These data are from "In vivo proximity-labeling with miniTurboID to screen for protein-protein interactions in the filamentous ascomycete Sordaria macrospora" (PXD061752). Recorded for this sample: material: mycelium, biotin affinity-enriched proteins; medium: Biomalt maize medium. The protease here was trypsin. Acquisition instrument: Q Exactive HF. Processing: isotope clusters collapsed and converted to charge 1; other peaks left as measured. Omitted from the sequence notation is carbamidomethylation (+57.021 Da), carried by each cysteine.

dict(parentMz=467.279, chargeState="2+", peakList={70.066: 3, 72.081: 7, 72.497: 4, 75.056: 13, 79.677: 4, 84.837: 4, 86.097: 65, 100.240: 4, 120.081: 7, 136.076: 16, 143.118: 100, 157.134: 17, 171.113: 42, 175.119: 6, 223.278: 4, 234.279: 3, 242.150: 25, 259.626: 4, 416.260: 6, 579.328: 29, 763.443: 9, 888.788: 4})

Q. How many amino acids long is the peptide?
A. Length: 8 residues.

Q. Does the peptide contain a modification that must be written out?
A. No reportable modification.

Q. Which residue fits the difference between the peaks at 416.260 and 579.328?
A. The match is tyrosine (Y): gap 163.068, residue mass 163.063.

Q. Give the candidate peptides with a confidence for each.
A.
* GIALYLQR: 0.99

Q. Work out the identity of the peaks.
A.
143.118 a_2
86.097 imm(L/I)
171.113 b_2
579.328 y_4
242.150 b_3
136.076 imm(Y)
763.443 y_6
175.119 y_1
416.260 y_3

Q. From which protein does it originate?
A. Leukotriene A-4 hydrolase homolog (SMACR_09169, A0A8S9A0X3), residues 564 to 571.

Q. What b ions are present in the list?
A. b2 and b3.

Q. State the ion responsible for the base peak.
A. It is a_2 at m/z 143.118: the first 2 residues (GI), charge 1+, minus CO.

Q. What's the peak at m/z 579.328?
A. The annotation at m/z 579.328 is y_4, which stands for the last 4 residues (YLQR), charge 1+.